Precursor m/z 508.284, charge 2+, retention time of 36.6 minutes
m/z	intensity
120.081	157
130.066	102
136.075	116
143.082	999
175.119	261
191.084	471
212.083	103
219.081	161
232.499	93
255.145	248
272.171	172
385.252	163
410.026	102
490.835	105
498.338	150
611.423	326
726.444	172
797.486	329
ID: SMADLILPR - 99%
PTMs: none | Theoretical neutral mass: 1014.5532 Da | Backbone bonds with an ion: 7 of 8 | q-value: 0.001 | Neutral mass: 1014.553 Da | Order not shown by the fragments: S1-M2
Fragment assignments:
mz,ion
191.084,a2
797.486,y7
611.423,y5
175.119,y1
255.145,y2-NH3
272.171,y2
726.444,y6
385.252,y3
219.081,b2
498.338,y4

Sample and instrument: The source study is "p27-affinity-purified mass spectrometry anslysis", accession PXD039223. Enzyme: trypsin. The mass spectrometer used was Q Exactive HF, with HCD as the fragmentation method.